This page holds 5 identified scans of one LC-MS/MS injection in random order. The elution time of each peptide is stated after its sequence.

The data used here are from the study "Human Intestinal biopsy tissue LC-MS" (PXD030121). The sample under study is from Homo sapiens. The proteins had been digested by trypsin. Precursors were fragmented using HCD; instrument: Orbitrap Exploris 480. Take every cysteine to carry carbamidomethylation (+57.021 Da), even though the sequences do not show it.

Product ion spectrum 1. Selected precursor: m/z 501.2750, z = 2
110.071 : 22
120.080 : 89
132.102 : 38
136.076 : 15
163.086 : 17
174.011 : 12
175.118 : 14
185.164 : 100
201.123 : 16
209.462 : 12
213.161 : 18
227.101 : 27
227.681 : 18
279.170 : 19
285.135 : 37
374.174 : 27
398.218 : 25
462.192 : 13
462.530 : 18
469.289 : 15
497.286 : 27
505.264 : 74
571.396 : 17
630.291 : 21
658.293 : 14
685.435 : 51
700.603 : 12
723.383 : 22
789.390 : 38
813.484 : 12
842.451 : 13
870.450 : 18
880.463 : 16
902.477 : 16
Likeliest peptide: VIFHPEFL (98%)
Assigned peaks:
110.071 → imm H
120.080 → imm F
132.102 → y1
185.164 → a2
213.161 → b2
227.101 → int(PE)
279.170 → y2
285.135 → int(FH)
398.218 → int(IFH)
469.289 → a4
497.286 → b4
505.264 → y4
723.383 → b6
789.390 → y6
842.451 → a7
870.450 → b7
902.477 → y7
RT (min): 72.1

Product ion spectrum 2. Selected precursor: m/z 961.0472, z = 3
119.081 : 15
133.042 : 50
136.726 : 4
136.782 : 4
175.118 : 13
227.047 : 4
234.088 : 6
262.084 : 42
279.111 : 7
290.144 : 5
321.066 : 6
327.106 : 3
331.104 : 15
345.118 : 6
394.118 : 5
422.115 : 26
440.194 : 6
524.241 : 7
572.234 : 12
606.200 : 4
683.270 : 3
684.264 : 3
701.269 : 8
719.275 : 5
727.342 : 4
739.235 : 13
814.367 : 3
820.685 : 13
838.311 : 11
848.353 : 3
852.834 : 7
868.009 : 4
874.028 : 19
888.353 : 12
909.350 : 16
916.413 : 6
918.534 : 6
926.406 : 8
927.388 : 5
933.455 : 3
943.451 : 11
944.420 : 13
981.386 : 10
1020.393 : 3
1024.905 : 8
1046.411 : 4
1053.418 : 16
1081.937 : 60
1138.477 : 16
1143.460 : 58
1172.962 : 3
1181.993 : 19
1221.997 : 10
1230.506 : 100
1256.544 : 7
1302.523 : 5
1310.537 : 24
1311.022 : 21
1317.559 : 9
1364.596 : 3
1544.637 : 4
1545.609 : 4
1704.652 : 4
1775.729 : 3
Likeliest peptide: TCCPSLGGSWACCQLPHAVCCEDR (99%)
Assigned peaks:
133.042 → imm C(cam)
175.118 → y1
234.088 → a2
262.084 → b2
290.144 → y2
321.066 → int(CC)
345.118 → int(CPS)
394.118 → a3
422.115 → b3
572.234 → y9++
606.200 → b5
701.269 → b6-H2O
719.275 → b6
739.235 → y5
838.311 → y6
852.834 → y13++
888.353 → y14++
909.350 → y7
981.386 → y15++
1024.905 → y16++
1046.411 → y8
1053.418 → y17++
1081.937 → y18++
1138.477 → y19++
1143.460 → y9
1181.993 → y20++
1221.997 → y21-NH3++
1230.506 → y21++
1256.544 → y10
1310.537 → y22++
1544.637 → y12
1704.652 → y13
RT (min): 50.5

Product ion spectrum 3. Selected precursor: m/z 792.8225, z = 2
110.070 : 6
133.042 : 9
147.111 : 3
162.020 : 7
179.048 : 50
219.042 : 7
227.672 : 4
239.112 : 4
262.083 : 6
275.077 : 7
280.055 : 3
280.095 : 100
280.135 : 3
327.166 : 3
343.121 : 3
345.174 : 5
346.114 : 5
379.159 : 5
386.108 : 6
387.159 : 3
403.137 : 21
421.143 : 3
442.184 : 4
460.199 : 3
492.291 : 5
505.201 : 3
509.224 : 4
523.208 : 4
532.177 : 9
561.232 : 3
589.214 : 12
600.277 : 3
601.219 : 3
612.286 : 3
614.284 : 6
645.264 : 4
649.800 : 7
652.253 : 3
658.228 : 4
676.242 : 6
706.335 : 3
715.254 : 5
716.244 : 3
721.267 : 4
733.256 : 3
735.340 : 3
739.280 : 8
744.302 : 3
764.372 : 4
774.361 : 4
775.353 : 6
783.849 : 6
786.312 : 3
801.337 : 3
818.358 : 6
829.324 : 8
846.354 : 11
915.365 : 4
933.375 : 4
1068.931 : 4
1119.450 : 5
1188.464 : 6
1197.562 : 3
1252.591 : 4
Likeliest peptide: CNQWSGLSEGSVTC (99%)
Assigned peaks:
133.042 → a1
179.048 → y1
262.083 → y2-H2O
275.077 → b2
280.095 → y2
345.174 → int(SGLS)
379.159 → y3
386.108 → b3-NH3
403.137 → b3
505.201 → y5-H2O
523.208 → y5
589.214 → b4
652.253 → y6
658.228 → b5-H2O
676.242 → b5
715.254 → b6-H2O
716.244 → b6-NH3
721.267 → y7-H2O
733.256 → b6
739.280 → y7
829.324 → b7-NH3
846.354 → b7
915.365 → b8-H2O
933.375 → b8
1119.450 → b10
1188.464 → b11-H2O
RT (min): 41.9

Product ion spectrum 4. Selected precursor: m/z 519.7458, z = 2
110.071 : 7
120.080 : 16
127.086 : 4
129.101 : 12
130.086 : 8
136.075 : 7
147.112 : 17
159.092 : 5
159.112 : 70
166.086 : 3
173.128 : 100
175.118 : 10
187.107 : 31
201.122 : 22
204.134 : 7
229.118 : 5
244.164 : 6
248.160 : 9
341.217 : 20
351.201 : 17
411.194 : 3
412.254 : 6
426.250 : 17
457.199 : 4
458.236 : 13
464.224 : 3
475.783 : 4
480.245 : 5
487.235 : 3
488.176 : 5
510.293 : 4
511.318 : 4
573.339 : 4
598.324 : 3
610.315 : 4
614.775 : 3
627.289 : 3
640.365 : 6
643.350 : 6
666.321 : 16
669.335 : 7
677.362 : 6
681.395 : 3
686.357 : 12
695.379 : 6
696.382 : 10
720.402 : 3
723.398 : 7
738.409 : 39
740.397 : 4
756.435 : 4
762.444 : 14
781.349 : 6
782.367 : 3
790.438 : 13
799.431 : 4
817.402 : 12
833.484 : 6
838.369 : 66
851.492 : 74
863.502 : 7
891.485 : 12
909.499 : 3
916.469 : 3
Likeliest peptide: SLGDWEFGK (99%)
Assigned peaks:
120.080 → imm F
129.101 → y1-H2O
130.086 → y1-NH3
147.112 → y1
159.092 → imm W
173.128 → a2
187.107 → y2-NH3
201.122 → b2
204.134 → y2
351.201 → y3
480.245 → y4
488.176 → int(GDWE)
666.321 → y5
781.349 → y6
838.369 → y7
RT (min): 49.4

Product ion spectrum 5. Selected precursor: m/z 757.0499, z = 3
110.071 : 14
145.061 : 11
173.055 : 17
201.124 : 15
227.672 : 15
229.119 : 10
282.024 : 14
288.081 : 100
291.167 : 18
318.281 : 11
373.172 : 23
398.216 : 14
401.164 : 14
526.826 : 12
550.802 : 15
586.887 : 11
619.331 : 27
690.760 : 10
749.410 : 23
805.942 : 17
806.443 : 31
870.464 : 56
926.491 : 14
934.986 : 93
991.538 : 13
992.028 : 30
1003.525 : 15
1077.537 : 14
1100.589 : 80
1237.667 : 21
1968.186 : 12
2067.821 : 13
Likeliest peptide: N(+0.98)GDLEEIFLHPGESVIQVSGK (95%)
Assigned peaks:
110.071 → imm H
145.061 → a2
173.055 → b2
201.124 → int(DL-CO)
229.119 → int(DL)
288.081 → b3
291.167 → y3
373.172 → a4
398.216 → int(FLH)
401.164 → b4
550.802 → y11++
619.331 → y12++
749.410 → y14++
805.942 → y15++
806.443 → y15++ isotope
870.464 → y16++
926.491 → y17-NH3++
934.986 → y17++
991.538 → y18++
1003.525 → y10
1077.537 → y20++
1100.589 → y11
1237.667 → y12
RT (min): 79.3